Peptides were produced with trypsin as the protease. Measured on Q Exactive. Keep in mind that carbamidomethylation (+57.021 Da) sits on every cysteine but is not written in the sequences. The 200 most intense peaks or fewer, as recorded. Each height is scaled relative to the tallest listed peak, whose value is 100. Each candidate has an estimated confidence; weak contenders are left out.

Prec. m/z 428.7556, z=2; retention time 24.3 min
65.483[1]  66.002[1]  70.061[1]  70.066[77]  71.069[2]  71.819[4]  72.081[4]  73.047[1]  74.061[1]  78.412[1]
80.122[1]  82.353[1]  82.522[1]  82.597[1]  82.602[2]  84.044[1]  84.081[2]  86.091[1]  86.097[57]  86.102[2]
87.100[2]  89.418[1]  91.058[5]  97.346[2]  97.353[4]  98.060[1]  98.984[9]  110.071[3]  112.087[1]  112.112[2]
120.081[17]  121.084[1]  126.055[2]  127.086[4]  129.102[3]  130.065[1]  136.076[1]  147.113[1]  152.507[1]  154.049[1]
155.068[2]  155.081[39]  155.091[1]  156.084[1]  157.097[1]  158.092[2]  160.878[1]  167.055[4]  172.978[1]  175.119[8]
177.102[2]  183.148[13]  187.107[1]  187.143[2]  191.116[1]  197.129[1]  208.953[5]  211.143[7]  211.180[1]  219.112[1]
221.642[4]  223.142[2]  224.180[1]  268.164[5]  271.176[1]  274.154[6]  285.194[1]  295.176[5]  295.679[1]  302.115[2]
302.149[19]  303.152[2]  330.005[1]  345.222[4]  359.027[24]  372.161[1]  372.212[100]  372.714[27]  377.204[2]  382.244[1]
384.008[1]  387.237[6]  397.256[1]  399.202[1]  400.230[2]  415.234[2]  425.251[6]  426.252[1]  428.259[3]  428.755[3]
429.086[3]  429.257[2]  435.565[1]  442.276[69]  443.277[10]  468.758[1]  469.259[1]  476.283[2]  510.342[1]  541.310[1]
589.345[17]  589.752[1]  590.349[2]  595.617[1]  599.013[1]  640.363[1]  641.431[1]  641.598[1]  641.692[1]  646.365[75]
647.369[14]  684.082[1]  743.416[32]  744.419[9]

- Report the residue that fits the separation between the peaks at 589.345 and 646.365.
  It works out to 57.020, which fits glycine (G) (residue mass 57.021).

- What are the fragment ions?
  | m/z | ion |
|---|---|
| 372.212 | y7++ |
| 70.066 | Imm-P |
| 646.365 | y6+ |
| 442.276 | y4+ |
| 86.097 | Imm-L/I |
| 155.081 | int. PG |
| 743.416 | y7+ |
| 372.714 | y7++ 13C |
| 302.149 | int. PGF |
| 120.081 | Imm-F |
| 589.345 | y5+ |
| 647.369 | y6+ 13C |
| 183.148 | a2+ |
| 443.277 | y4+ 13C |
| 744.419 | y7+ 13C |
| 175.119 | y1+ |
| 211.143 | b2+ |
| 425.251 | y4-NH3+ |
| 387.237 | a4+ |
| 268.164 | b3+ |
| 295.176 | y5++ |
| 221.642 | y4++ |
| 345.222 | y3+ |
| 127.086 | int. PG-CO |
| 428.755 | precursor++ |
| 590.349 | y5+ 13C |
| 429.257 | precursor++ 13C |
| 158.092 | y1-NH3+ |
| 87.100 | Imm-L/I 13C |
| 303.152 | int. PGF 13C |
| 71.069 | Imm-P 13C |
| 415.234 | b4+ |
| 426.252 | y4-NH3+ 13C |
| 112.087 | Imm-R-NH3 |
| 271.176 | y2-NH3+ |
| 121.084 | Imm-F 13C |
| 399.202 | int. PGFP |
| 295.679 | y5++ 13C |
| 156.084 | int. PG 13C |

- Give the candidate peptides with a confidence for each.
  LPGFPGLR (prob. 99%)